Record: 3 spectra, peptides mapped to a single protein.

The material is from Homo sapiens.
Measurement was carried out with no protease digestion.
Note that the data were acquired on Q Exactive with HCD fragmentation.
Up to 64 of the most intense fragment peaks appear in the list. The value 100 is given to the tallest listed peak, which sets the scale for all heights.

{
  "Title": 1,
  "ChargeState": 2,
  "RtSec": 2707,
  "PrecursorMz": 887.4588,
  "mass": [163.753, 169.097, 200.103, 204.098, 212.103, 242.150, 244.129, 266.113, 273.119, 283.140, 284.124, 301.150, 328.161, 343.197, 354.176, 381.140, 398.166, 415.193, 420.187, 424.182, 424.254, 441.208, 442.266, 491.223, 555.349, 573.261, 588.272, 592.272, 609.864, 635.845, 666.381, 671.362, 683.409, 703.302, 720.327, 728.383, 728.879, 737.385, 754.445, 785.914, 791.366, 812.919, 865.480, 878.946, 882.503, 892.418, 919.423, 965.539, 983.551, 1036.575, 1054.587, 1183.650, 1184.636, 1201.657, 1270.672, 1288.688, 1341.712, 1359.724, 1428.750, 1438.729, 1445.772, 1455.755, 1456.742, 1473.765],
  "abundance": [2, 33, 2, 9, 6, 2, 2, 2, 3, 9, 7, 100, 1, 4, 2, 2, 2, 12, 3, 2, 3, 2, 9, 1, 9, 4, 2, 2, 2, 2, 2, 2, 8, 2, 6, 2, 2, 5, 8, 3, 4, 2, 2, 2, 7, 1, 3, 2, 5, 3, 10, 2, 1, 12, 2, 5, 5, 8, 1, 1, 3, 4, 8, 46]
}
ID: VDKVIQAQTAFSANPAN
Confidence: very strong, 99%
Annotation: 204.098 = y2 | 301.150 = y3 | 415.193 = y4 | 573.261 = y6 | 720.327 = y7 | 791.366 = y8 | 892.418 = y9 | 343.197 = b3 | 442.266 = b4 | 555.349 = b5 | 683.409 = b6 | 754.445 = b7 | 882.503 = b8 | 983.551 = b9 | 1054.587 = b10 | 1201.657 = b11 | 1288.688 = b12 | 1359.724 = b13 | 1473.765 = b14 | 737.385 = b14^2+ | 785.914 = b15^2+ | 283.140 = y3-H2O | 284.124 = y3-NH3 | 398.166 = y4-NH3 | 703.302 = y7-NH3 | 424.254 = b4-H2O | 666.381 = b6-NH3 | 865.480 = b8-NH3 | 965.539 = b9-H2O | 1036.575 = b10-H2O | 1183.650 = b11-H2O | 1184.636 = b11-NH3 | 1270.672 = b12-H2O | 635.845 = b12-H2O^2+ | 1341.712 = b13-H2O | 671.362 = b13-H2O^2+ | 1455.755 = b14-H2O | 1456.742 = b14-NH3 | 728.383 = b14-H2O^2+ | 728.879 = b14-NH3^2+ | 812.919 = b16-NH3^2+ | 1445.772 = a14 | 878.946 = precursor-NH3^2+ | 169.097 = PA internal | 200.103 = QA internal | 212.103 = NP internal | 242.150 = IQ internal | 244.129 = DK internal | 273.119 = SAN internal | 328.161 = QAQ internal | 354.176 = ANPA internal | 420.187 = FSAN internal

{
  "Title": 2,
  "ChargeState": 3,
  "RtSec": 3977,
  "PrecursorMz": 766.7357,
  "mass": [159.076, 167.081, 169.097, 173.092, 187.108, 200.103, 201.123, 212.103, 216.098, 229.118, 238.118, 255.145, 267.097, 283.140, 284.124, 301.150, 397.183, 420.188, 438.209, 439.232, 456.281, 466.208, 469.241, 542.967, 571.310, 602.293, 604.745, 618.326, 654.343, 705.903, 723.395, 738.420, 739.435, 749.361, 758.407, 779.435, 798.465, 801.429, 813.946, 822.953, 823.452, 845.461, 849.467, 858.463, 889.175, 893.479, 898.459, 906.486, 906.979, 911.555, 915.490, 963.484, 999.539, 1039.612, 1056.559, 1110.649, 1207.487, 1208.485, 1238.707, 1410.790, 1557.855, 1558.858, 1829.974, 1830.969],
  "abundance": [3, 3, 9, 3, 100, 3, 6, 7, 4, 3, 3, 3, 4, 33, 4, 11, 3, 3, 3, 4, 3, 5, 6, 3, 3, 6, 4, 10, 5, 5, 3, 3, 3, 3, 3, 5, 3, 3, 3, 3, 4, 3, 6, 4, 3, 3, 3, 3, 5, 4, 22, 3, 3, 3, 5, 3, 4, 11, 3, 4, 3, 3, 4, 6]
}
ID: DLKVDKVIQAQTAFSANPANPA
Confidence: strong, 90%
Annotation: 187.108 = y2 | 301.150 = y3 | 469.241 = y5 | 229.118 = b2 | 456.281 = b4 | 571.310 = b5 | 798.465 = b7 | 911.555 = b8 | 1039.612 = b9 | 1110.649 = b10 | 1238.707 = b11 | 1410.790 = b13 | 705.903 = b13^2+ | 1557.855 = b14 | 779.435 = b14^2+ | 822.953 = b15^2+ | 858.463 = b16^2+ | 1829.974 = b17 | 915.490 = b17^2+ | 999.539 = b19^2+ | 1056.559 = b20^2+ | 169.097 = y2-H2O | 283.140 = y3-H2O | 284.124 = y3-NH3 | 813.946 = b15-H2O^2+ | 849.467 = b16-H2O^2+ | 906.486 = b17-H2O^2+ | 906.979 = b17-NH3^2+ | 201.123 = a2 | 159.076 = SA internal | 173.092 = TA internal | 200.103 = QA internal | 212.103 = NP internal | 397.183 = NPAN internal | 420.188 = FSAN internal | 823.452 = b15^2+ M+1 | 1558.858 = b14 M+1 | 1830.969 = b17 M+1

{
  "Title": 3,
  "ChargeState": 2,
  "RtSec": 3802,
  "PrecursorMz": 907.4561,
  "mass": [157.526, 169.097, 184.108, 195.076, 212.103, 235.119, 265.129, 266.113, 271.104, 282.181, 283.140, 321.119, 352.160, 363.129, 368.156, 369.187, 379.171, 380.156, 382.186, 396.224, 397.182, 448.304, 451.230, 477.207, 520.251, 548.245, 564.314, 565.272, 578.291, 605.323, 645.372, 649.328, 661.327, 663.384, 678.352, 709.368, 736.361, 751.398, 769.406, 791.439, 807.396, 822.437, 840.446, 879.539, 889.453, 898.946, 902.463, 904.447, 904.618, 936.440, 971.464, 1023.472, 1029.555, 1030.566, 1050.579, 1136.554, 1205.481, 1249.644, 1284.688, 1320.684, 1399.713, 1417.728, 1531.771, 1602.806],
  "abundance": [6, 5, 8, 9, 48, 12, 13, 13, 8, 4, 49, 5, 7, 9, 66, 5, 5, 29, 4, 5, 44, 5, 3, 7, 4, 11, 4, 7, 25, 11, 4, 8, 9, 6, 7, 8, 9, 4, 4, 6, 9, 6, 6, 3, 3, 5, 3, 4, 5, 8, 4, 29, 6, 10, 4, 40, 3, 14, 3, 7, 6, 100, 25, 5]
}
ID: NPANPAILSEASAPIPHD
Confidence: very strong, 99%
Annotation: 271.104 = y2 | 368.156 = y3 | 578.291 = y5 | 649.328 = y6 | 736.361 = y7 | 807.396 = y8 | 936.440 = y9 | 1023.472 = y10 | 1136.554 = y11 | 1249.644 = y12 | 1320.684 = y13 | 1417.728 = y14 | 709.368 = y14^2+ | 1531.771 = y15 | 1602.806 = y16 | 212.103 = b2 | 283.140 = b3 | 397.182 = b4 | 565.272 = b6 | 678.352 = b7 | 791.439 = b8 | 1399.713 = y14-H2O | 195.076 = b2-NH3 | 265.129 = b3-H2O | 266.113 = b3-NH3 | 379.171 = b4-H2O | 380.156 = b4-NH3 | 477.207 = b5-NH3 | 548.245 = b6-NH3 | 661.327 = b7-NH3 | 184.108 = a2 | 369.187 = a4 | 898.946 = precursor-NH3^2+ | 169.097 = PA internal | 235.119 = PH internal | 282.181 = PAI internal | 396.224 = NPAI internal | 451.230 = PANPA internal | 564.314 = PANPAI internal

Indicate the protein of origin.
Syntenin-1 (SDCBP, O00560).

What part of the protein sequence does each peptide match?
DLKVDKVIQAQTAFSANPANPA (9-30), VDKVIQAQTAFSANPAN (12-28), NPANPAILSEASAPIPHD (25-42).

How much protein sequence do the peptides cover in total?
34 of 298 residues (11%).